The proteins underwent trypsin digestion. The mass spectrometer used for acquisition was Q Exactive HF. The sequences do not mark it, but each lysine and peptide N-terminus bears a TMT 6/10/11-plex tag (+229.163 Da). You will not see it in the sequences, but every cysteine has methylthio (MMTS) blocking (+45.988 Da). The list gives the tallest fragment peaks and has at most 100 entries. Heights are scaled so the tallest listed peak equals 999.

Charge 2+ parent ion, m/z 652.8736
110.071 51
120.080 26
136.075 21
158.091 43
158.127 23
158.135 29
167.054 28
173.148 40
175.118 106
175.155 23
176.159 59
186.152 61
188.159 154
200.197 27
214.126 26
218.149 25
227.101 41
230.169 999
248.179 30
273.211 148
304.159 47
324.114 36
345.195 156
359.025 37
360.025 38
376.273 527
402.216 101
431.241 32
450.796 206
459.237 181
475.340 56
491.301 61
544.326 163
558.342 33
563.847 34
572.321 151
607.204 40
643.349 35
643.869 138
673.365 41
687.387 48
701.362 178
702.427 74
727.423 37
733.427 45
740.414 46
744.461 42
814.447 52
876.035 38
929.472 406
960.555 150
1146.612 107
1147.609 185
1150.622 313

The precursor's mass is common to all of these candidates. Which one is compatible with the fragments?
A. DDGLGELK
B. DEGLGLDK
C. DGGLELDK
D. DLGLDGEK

Candidate C. In terms of matched b and y ions, the counts are 4 for A, 7 for B, 11 for C and 4 for D.

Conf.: 99%
Annotated peaks: 230.17 = tag ion; 376.27 = y1; 929.47 = b7; 459.24 = b3; 701.36 = b5; 544.33 = a4; 345.20 = b1; 572.32 = b4; 960.56 = y7; 643.87 = precursor-H2O++; 402.22 = b2; 491.30 = y2; 814.45 = b6; 733.43 = y4; 673.37 = a5; 431.24 = a3